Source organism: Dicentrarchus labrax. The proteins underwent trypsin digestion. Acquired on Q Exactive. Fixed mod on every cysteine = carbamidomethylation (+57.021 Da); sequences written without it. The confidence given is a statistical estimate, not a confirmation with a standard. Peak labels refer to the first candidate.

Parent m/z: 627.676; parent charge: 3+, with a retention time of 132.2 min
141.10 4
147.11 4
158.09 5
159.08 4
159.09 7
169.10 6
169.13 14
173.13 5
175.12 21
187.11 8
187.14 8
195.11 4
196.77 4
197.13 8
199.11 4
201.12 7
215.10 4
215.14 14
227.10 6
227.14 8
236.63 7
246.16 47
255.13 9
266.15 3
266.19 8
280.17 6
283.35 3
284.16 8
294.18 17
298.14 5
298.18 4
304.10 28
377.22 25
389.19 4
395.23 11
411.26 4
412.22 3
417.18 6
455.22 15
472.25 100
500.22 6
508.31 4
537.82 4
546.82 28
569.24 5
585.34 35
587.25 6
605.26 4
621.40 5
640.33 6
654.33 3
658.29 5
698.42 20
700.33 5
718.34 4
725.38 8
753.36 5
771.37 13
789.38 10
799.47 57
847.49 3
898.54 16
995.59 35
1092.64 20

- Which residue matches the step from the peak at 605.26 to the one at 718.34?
  The separation is 113.08, consistent with leucine or isoleucine (L/I) at residue mass 113.08.

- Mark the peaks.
  175.12 [y1], 246.16 [y2], 472.25 [y4], 236.63 [y4++], 585.34 [y5], 698.42 [y6], 799.47 [y7], 898.54 [y8], 995.59 [y9], 1092.64 [y10], 546.82 [y10++], 304.10 [b3], 417.18 [b4], 605.26 [b6], 718.34 [b7], 789.38 [b8], 158.09 [y1-NH3], 455.22 [y4-NH3], 537.82 [y10-H2O++], 500.22 [b5-H2O], 587.25 [b6-H2O], 700.33 [b7-H2O], 771.37 [b8-H2O], 389.19 [a4], 141.10 [internal-AP-CO], 169.10 [internal-AP], 169.13 [internal-PV-CO], 173.13 [internal-SI-CO], 187.14 [internal-LT-CO], 195.11 [internal-PP], 197.13 [internal-PV], 199.11 [internal-PE-CO], 201.12 [internal-SI], 215.14 [internal-LT], 227.10 [internal-PE], 266.15 [internal-APP], 280.17 [internal-PVT-H2O], 294.18 [internal-PPV], 298.14 [internal-PEA], 298.18 [internal-PVT], 395.23 [internal-PPVT], 411.26 [internal-PVTL], 508.31 [internal-PPVTL], 621.40 [internal-PPVTLL]

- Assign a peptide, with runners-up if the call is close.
  - MGDLTSIAPPVTLLPEAR [secure]

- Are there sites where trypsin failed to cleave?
  The peptide contains none.

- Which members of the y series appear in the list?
  y1, y2, y4, y5, y6, y7, y8, y9 and y10.